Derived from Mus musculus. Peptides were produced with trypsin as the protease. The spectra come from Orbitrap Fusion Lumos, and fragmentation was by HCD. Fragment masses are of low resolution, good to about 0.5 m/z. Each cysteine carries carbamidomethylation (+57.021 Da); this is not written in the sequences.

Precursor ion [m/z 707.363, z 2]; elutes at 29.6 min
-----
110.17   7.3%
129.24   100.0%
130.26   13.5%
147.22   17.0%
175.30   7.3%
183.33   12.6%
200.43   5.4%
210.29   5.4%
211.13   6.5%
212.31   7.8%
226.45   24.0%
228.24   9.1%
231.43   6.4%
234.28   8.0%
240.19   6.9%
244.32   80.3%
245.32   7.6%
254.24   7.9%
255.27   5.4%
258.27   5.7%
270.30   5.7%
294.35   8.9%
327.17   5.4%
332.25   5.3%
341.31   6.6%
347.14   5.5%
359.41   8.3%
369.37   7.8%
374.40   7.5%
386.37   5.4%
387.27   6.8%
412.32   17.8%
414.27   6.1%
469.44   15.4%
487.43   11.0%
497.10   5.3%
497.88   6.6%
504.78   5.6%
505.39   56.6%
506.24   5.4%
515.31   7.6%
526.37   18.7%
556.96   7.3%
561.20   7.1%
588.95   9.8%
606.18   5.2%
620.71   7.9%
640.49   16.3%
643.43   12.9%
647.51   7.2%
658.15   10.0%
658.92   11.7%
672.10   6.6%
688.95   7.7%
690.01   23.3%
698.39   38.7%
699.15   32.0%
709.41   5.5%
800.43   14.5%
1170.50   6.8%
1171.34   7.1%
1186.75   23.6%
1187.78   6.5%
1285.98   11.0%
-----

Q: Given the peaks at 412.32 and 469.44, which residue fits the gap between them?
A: Here the gap is 57.12, a match for glycine (G) with its residue mass of 57.02.

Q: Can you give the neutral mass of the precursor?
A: 1412.711 Da, the result of (m/z minus 1.00728) times 2.

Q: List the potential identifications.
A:
1. KVGTEVCNGGPAPK (very strong, 99%)

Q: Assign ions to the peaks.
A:
y1-H2O+	129.24
y1+	147.22
a2+	200.43
b2-H2O+	210.29
b2-NH3+	211.13
b2+	228.24
y2+	244.32
b4-NH3+	369.37
b4+	386.37
y4+	412.32
y5+	469.44
a5+	487.43
b5+	515.31
y6+	526.37
y7+	640.49
y13++	643.43
prec-H2O++	698.39
y8+	800.43
y12+	1186.75
y12+ M+1	1187.78

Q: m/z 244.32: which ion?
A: Identity of m/z 244.32: y2+ - the last 2 residues (PK), charge 1+.

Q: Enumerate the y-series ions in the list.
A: y1, y2, y4, y5, y6, y7, y8, y12 and y13.

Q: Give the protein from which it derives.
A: Rod cGMP-specific 3',5'-cyclic phosphodiesterase subunit beta (Pde6b, P23440), residues 836 to 849.

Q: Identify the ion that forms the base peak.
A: The peak at m/z 129.24 is assigned to y1-H2O+, which represents the last residue (K), charge 1+ after loss of water.